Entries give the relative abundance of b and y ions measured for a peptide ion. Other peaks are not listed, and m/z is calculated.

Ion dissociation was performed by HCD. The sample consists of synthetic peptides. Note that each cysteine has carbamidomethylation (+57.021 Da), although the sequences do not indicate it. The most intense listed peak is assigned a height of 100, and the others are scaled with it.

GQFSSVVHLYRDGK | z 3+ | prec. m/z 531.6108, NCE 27
- 147.113 (1) "y1",
- 186.087 (34) "b2",
- 204.134 (4) "y2",
- 319.161 (1) "y3",
- 319.666 (1) "y5²⁺",
- 333.156 (3) "b3",
- 376.208 (1) "y6²⁺",
- 420.188 (1) "b4",
- 444.738 (4) "y7²⁺",
- 475.262 (1) "y4",
- 494.272 (4) "y8²⁺",
- 543.806 (3) "y9²⁺",
- 587.322 (12) "y10²⁺",
- 606.288 (1) "b6",
- 630.838 (41) "y11²⁺",
- 638.326 (4) "y5",
- 704.373 (100) "y12²⁺",
- 723.860 (1) "b13²⁺",
- 751.410 (3) "y6",
- 888.469 (4) "y7",
- 987.537 (2) "y8",
- 1086.605 (1) "y9",
- 1173.637 (1) "y10"

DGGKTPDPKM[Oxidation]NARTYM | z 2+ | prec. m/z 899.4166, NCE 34
- 230.077 (3) "b3",
- 358.172 (49) "b4",
- 459.220 (100) "b5",
- 556.273 (9) "b6",
- 564.270 (23) "y9²⁺",
- 570.270 (6) "y4",
- 670.310 (12) "y11²⁺",
- 671.299 (53) "b7",
- 720.834 (11) "y12²⁺",
- 755.350 (10) "y6",
- 824.891 (7) "b15²⁺",
- 841.903 (18) "y15²⁺",
- 902.386 (6) "y7",
- 1127.534 (77) "y9",
- 1242.561 (4) "y10",
- 1339.613 (25) "y11",
- 1440.661 (6) "y12"

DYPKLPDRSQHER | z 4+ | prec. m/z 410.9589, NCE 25
- 175.119 (2) "y1",
- 221.114 (1) "y3²⁺",
- 271.476 (1) "y6³⁺",
- 279.098 (4) "b2",
- 304.162 (1) "y2",
- 342.169 (3) "y8³⁺",
- 406.710 (9) "y6²⁺",
- 422.562 (3) "y10³⁺",
- 454.913 (100) "y11³⁺",
- 464.223 (1) "y7²⁺",
- 504.245 (2) "b4",
- 509.267 (3) "y12³⁺",
- 512.750 (32) "y8²⁺",
- 569.292 (26) "y9²⁺",
- 633.339 (13) "y10²⁺"

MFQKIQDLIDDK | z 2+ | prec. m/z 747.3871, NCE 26
- 147.113 (31) "y1",
- 262.140 (76) "y2",
- 279.116 (28) "b2",
- 377.167 (55) "y3",
- 407.175 (44) "b3",
- 490.251 (19) "y4",
- 535.270 (20) "b4",
- 544.303 (14) "y9²⁺",
- 603.335 (41) "y5",
- 608.333 (47) "y10²⁺",
- 648.354 (47) "b5",
- 674.334 (3) "b11²⁺",
- 681.867 (42) "y11²⁺",
- 718.362 (28) "y6",
- 776.412 (17) "b6",
- 846.420 (49) "y7",
- 891.439 (31) "b7",
- 959.504 (100) "y8",
- 1004.523 (17) "b8",
- 1087.599 (60) "y9",
- 1117.607 (21) "b9",
- 1215.658 (27) "y10",
- 1232.634 (36) "b10",
- 1347.661 (15) "b11"

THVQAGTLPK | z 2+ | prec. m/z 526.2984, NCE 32
- 147.113 (10) "y1",
- 239.114 (100) "b2",
- 244.166 (92) "y2",
- 338.182 (38) "b3",
- 348.177 (2) "b7²⁺",
- 357.250 (7) "y3",
- 407.245 (1) "y8²⁺",
- 453.246 (6) "b9²⁺",
- 458.297 (1) "y4",
- 466.241 (9) "b4",
- 475.775 (35) "y9²⁺",
- 515.319 (7) "y5",
- 537.278 (8) "b5",
- 586.356 (16) "y6",
- 594.299 (5) "b6",
- 695.347 (14) "b7",
- 714.414 (29) "y7",
- 808.431 (16) "b8",
- 813.483 (69) "y8",
- 950.542 (1) "y9"

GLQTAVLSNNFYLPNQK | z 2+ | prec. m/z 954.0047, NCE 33
- 147.113 (7) "y1",
- 171.113 (6) "b2",
- 275.171 (7) "y2",
- 299.171 (8) "b3",
- 389.214 (9) "y3",
- 400.219 (7) "b4",
- 471.256 (8) "b5",
- 486.267 (100) "y4",
- 570.325 (5) "b6",
- 599.351 (20) "y5",
- 762.414 (10) "y6",
- 909.483 (5) "y7",
- 1137.569 (3) "y9",
- 1224.601 (15) "y10",
- 1337.685 (14) "y11",
- 1436.753 (7) "y12",
- 1507.790 (3) "y13"

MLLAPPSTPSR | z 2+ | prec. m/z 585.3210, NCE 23
- 245.132 (26) "b2",
- 358.216 (34) "b3",
- 371.198 (62) "y7²⁺",
- 406.717 (5) "y8²⁺",
- 429.253 (28) "b4",
- 463.259 (4) "y9²⁺",
- 526.306 (1) "b5",
- 644.336 (6) "y6",
- 741.389 (100) "y7",
- 812.426 (20) "y8",
- 925.510 (15) "y9",
- 1038.594 (1) "y10"

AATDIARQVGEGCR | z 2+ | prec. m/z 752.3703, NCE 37
- 143.081 (25) "b2",
- 175.119 (31) "y1",
- 244.129 (9) "b3",
- 335.150 (6) "y2",
- 359.156 (31) "b4",
- 392.171 (42) "y3",
- 472.240 (10) "b5",
- 481.235 (5) "y8²⁺",
- 516.754 (10) "y9²⁺",
- 521.214 (3) "y4",
- 573.296 (100) "y10²⁺",
- 578.235 (32) "y5",
- 630.809 (8) "y11²⁺",
- 677.304 (21) "y6",
- 681.333 (5) "y12²⁺",
- 699.378 (14) "b7",
- 805.362 (29) "y7",
- 827.437 (10) "b8",
- 926.505 (9) "b9",
- 983.527 (4) "b10",
- 1112.569 (21) "b11",
- 1169.591 (7) "b12",
- 1329.622 (5) "b13"

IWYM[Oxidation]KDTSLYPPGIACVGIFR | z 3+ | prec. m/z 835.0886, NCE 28
- 175.119 (1) "y1",
- 300.171 (4) "b2",
- 322.187 (1) "y2",
- 435.271 (1) "y3",
- 463.234 (1) "b3",
- 492.293 (1) "y4",
- 521.239 (1) "b8²⁺",
- 545.297 (9) "y10²⁺",
- 577.781 (1) "b9²⁺",
- 591.361 (1) "y5",
- 593.824 (100) "y11²⁺",
- 610.269 (2) "b4",
- 659.313 (1) "b10²⁺",
- 675.355 (2) "y12²⁺",
- 707.839 (1) "b11²⁺",
- 738.364 (1) "b5",
- 751.392 (2) "y6",
- 822.429 (5) "y7",
- 853.391 (1) "b6",
- 935.513 (1) "y8",
- 954.439 (1) "b7",
- 992.535 (3) "y9",
- 1041.471 (2) "b8",
- 1089.587 (16) "y10",
- 1102.548 (1) "y19²⁺",
- 1154.555 (4) "b9",
- 1186.640 (14) "y11",
- 1317.618 (9) "b10",
- 1349.703 (1) "y12"

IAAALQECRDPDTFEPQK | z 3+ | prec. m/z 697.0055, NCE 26
- 147.113 (24) "y1",
- 185.128 (78) "b2",
- 256.166 (45) "b3",
- 327.203 (23) "b4",
- 372.224 (52) "y3",
- 749.383 (13) "y6",
- 761.336 (33) "y12²⁺",
- 825.365 (81) "y13²⁺",
- 857.419 (71) "b8",
- 881.907 (54) "y14²⁺",
- 917.425 (44) "y15²⁺",
- 952.944 (100) "y16²⁺",
- 961.463 (19) "y8",
- 988.463 (71) "y17²⁺"

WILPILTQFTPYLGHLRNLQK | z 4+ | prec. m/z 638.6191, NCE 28
- 147.113 (2) "y1",
- 275.171 (1) "y2",
- 300.171 (28) "b2",
- 413.255 (10) "b3",
- 446.926 (11) "y11³⁺",
- 480.609 (5) "y12³⁺",
- 483.286 (3) "y8²⁺",
- 510.307 (7) "b4",
- 539.828 (2) "y9²⁺",
- 606.000 (5) "y15³⁺",
- 621.359 (5) "y10²⁺",
- 623.392 (26) "b5",
- 658.399 (2) "y5",
- 669.886 (100) "y11²⁺",
- 713.741 (17) "y18³⁺",
- 720.410 (51) "y12²⁺",
- 736.476 (19) "b6",
- 751.435 (15) "y19³⁺",
- 793.944 (75) "y13²⁺",
- 837.523 (3) "b7",
- 857.973 (23) "y14²⁺",
- 908.497 (25) "y15²⁺",
- 965.039 (7) "y16²⁺",
- 965.564 (15) "y8",
- 1078.648 (2) "y9",
- 1338.764 (2) "y11"

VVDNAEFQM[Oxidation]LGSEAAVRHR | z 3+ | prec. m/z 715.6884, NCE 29
- 175.119 (16) "y1",
- 199.144 (22) "b2",
- 312.178 (2) "y2",
- 314.171 (7) "b3",
- 355.214 (2) "y6²⁺",
- 428.214 (2) "b4",
- 463.252 (1) "y8²⁺",
- 491.762 (7) "y9²⁺",
- 499.251 (5) "b5",
- 548.305 (7) "y10²⁺",
- 621.822 (10) "y11²⁺",
- 628.294 (4) "b6",
- 685.852 (16) "y12²⁺",
- 759.386 (44) "y13²⁺",
- 823.907 (35) "y14²⁺",
- 838.464 (1) "y7",
- 859.426 (21) "y15²⁺",
- 916.447 (25) "y16²⁺",
- 917.444 (5) "b17²⁺",
- 973.961 (100) "y17²⁺",
- 982.518 (2) "y9",
- 1023.495 (12) "y18²⁺"

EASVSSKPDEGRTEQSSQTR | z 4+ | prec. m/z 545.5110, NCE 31
- 175.119 (1) "y1",
- 201.087 (4) "b2",
- 288.119 (1) "b3",
- 404.225 (2) "y3",
- 474.219 (1) "b5",
- 497.566 (7) "y13³⁺",
- 534.585 (2) "b15³⁺",
- 540.264 (14) "y14³⁺",
- 569.275 (8) "y15³⁺",
- 575.284 (5) "y10²⁺",
- 578.289 (2) "y5",
- 592.606 (8) "b17³⁺",
- 598.286 (100) "y16³⁺",
- 631.308 (16) "y17³⁺",
- 639.805 (7) "y11²⁺",
- 660.319 (34) "y18³⁺",
- 683.998 (4) "y19³⁺",
- 697.319 (3) "y12²⁺",
- 737.344 (3) "b14²⁺",
- 745.845 (58) "y13²⁺",
- 809.893 (3) "y14²⁺",
- 853.409 (1) "y15²⁺",
- 896.925 (4) "y16²⁺"